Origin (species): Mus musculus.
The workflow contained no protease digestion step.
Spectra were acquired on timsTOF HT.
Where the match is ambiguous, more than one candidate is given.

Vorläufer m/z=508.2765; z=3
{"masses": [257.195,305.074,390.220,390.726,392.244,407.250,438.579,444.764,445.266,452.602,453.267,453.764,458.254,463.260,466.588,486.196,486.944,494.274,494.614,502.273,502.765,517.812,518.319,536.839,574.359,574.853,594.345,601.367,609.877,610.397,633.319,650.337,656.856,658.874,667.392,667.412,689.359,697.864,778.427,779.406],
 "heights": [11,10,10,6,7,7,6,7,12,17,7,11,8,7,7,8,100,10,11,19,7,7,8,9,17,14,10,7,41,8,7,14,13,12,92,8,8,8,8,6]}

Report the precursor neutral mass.
1521.808 Da, obtained as 3 × (m/z − 1.00728).

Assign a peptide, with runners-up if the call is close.
(+42.01)-M(+15.99)DAIKKKMQMLK (0.99)

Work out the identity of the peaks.
486.944,precursor-CH4SO³⁺
667.392,y(11)²⁺
609.877,y(10)²⁺
502.273,precursor-H2O³⁺
574.359,y(9)²⁺
650.337,y(5)
658.874,y(11)-NH3²⁺
453.764,y(7)²⁺
257.195,int. KK
305.074,b(2)
778.427,y(6)
518.319,y(8)²⁺ M+1
633.319,y(5)-NH3
517.812,y(8)²⁺
601.367,y(10)-NH3²⁺
502.765,b(8)²⁺

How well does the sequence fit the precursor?
Computed m/z 508.2766, giving -0.3 ppm error.